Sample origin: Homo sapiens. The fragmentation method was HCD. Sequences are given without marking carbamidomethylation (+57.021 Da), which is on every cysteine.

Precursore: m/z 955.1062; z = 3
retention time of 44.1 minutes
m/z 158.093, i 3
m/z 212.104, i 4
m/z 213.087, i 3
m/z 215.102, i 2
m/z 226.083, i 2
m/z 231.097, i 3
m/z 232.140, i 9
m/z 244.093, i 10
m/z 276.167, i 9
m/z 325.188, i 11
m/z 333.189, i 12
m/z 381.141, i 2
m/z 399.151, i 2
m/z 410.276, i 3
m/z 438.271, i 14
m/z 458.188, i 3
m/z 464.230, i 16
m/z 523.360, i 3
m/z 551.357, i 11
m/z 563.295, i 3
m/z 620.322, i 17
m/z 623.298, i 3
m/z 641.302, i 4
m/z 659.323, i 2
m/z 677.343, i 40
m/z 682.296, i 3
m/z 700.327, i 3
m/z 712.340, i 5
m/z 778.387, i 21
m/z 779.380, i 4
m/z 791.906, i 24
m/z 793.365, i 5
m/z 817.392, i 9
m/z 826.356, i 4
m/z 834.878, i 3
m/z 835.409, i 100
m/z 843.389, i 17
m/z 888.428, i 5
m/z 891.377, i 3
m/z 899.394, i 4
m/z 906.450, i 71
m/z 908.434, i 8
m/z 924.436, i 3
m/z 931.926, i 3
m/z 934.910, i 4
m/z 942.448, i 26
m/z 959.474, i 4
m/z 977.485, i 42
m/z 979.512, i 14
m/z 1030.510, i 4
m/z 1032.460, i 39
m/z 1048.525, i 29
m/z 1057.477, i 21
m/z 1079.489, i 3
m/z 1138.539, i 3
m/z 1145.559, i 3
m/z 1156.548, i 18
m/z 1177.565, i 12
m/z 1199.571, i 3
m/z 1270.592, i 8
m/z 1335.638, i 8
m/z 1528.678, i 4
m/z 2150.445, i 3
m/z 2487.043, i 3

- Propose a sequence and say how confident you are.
  EVFHQAMVDVNEEGTEAAAGTGGVMTGR - very strong, 99%

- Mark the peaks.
  y9 at 835.409 | y10 at 906.450 | y11 at 977.485 | y7 at 677.343 | y12 at 1048.525 | b8 at 942.448 | b9 at 1057.477 | y8 at 778.387 | b10 at 1156.548 | b7 at 843.389 | y6 at 620.322 | y4 at 464.230 | y3 at 333.189 | y13 at 1177.565 | int NE at 244.093 | y2 at 232.140 | y9-H2O at 817.392 | y15 at 1335.638 | b11 at 1270.592 | b6 at 712.340 | y10-H2O at 888.428 | b14++ at 793.365 | b13 at 1528.678 | y11-H2O at 959.474 | b16-H2O++ at 899.394 | b7-NH3 at 826.356 | b5 at 641.302 | y12-H2O at 1030.510 | b17-H2O++ at 934.910 | b12++ at 700.327 | b8-H2O at 924.436 | b5-H2O at 623.298 | b10-H2O at 1138.539 | b15-H2O++ at 834.878 | int TE-H2O at 213.087 | y1-NH3 at 158.093 | y5 at 563.295 | int TE at 231.097 | int DVNE at 458.188 | int NE-H2O at 226.083 | y7-H2O at 659.323 | int VD at 215.102

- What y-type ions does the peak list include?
  y2, y3, y4, y5, y6, y7, y8, y9, y10, y11, y12, y13 and y15.

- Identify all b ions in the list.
  b5, b6, b7, b8, b9, b10, b11, b12, b13 and b14.